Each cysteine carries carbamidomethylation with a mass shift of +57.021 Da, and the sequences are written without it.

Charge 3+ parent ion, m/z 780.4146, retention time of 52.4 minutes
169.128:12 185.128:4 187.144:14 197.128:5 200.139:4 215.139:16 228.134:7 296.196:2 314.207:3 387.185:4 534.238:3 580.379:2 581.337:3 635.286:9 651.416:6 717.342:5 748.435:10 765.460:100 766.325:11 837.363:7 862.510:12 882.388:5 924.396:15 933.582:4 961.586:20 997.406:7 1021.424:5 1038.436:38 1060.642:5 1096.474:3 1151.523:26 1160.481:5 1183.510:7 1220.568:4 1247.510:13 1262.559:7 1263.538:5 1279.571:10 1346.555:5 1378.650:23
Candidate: ALAKPVANPVVQLNSAMTEEEK (very strong, 99%)
Formula: C101H171N27O34S
Mass error: +0.7 ppm
Bonds covered: 14 of 21
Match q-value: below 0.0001
Source protein: MPE1 protein (SMACR_06615, A0A8S8ZP11)
Taxon: Sordaria macrospora
Precursor neutral mass: 2338.222 Da
Fragment assignments:
534.24,y4
635.29,y5
766.33,y6
837.36,y7
924.40,y8
1038.44,y9
1151.52,y10
1279.57,y11
1378.65,y12
185.13,b2
580.38,b6
651.42,b7
765.46,b8
862.51,b9
961.59,b10
1060.64,b11
387.19,y3-18
1262.56,y11-17
748.44,b8-17
933.58,a10
197.13,internal PV
200.14,internal AK
228.13,internal VQ
296.20,internal PVV
Likely co-fragmented peptide: TLVSYDTPGMAM[Oxidation]MK [z=2] - b2 215.14, b3 314.21, y8 882.39, y9 997.41, y10 1160.48, y11 1247.51

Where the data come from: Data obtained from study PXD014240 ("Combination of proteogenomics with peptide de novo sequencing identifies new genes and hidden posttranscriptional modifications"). Taxon: Sordaria macrospora. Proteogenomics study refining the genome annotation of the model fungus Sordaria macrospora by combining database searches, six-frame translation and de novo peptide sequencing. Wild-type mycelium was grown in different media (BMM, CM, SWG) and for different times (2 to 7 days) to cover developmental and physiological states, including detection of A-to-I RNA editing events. Recorded for this sample: strain: R19027 (wild type); genotype: wild type; genome: PRJNA391581; material: mycelium; time: 7 days; medium: BMM liquid medium; method: trypsin digestion, pH 8. Protease used: trypsin.